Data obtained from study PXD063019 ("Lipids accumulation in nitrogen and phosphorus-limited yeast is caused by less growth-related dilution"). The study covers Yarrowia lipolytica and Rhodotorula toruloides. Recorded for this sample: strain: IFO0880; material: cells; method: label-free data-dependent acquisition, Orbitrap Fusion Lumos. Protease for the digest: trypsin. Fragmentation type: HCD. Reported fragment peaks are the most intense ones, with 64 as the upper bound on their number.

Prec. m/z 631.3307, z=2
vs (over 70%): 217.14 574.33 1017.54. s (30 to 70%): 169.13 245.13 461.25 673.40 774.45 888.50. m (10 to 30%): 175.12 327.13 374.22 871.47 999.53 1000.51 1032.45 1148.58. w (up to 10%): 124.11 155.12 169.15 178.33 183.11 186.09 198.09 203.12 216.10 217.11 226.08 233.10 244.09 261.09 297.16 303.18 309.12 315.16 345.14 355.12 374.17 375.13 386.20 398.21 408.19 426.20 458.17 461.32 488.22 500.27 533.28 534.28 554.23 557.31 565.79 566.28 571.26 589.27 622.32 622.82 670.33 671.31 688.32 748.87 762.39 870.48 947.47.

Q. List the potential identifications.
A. {"LMENTVLSAQR": "firm"}

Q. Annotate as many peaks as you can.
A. 175.12 y1 | 217.14 a2 | 226.08 internal EN-H2O | 233.10 internal ME-CO | 244.09 internal EN | 245.13 b2 | 261.09 internal ME | 297.16 internal NTV-H2O | 303.18 y2 | 315.16 internal NTV | 327.13 internal ENT-H2O | 345.14 internal ENT | 374.17 b3 | 374.22 y3 | 375.13 internal MEN | 461.25 y4 | 488.22 b4 | 500.27 y9-H2O++ | 557.31 y5-NH3 | 565.79 y10-H2O++ | 566.28 y10-NH3++ | 571.26 b5-H2O | 574.33 y5 | 589.27 b5 | 622.32 parent-H2O++ | 622.82 parent-NH3++ | 670.33 b6-H2O | 671.31 b6-NH3 | 673.40 y6 | 774.45 y7 | 870.48 y8-H2O | 871.47 y8-NH3 | 888.50 y8 | 999.53 y9-H2O | 1000.51 y9-NH3 | 1017.54 y9 | 1148.58 y10

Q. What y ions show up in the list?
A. y1, y2, y3, y4, y5, y6, y7, y8, y9 and y10.